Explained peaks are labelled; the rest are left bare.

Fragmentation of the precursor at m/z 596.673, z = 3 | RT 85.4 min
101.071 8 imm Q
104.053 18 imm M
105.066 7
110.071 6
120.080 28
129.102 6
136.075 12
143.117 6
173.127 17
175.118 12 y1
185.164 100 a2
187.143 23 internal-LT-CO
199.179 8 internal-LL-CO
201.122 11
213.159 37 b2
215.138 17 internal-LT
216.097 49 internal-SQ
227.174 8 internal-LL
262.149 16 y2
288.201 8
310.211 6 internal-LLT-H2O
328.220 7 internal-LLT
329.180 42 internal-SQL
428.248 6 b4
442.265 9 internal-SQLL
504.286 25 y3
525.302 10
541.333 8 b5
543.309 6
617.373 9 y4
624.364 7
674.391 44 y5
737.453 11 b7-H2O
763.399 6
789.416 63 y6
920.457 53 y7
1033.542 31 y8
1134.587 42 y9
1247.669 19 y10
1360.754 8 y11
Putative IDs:
1) IVSQLLTLMDGLK[GG]SR, 99%
PTMs: a diglycine remnant of ubiquitin on K13; Chemical formula: C77H138N22O24S; Share of listed intensity explained: 84%; Cleavages seen: 12 of 14; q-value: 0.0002

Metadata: The origin of the sample is Arabidopsis thaliana. Arabidopsis seedlings carrying inducible VND7-VP16-GR, vector control, and seiv6 or seiv9 suppressor mutants were treated with dexamethasone or DMSO for 6 h. Ubiquitinated peptides were enriched and profiled to see how VND7 induction changes ubiquitination and how seiv mutations disturb it. The sample: material: seedling; treatment: dexamethasone (DEX); dose: 10 uM; time: 6 h; medium: Murashige and Skoog medium; extract: ubiquitin remnant (K-ε-GG) peptide immunoprecipitation. Protease used: trypsin. MS instrument: Q Exactive Plus | fragmentation: HCD.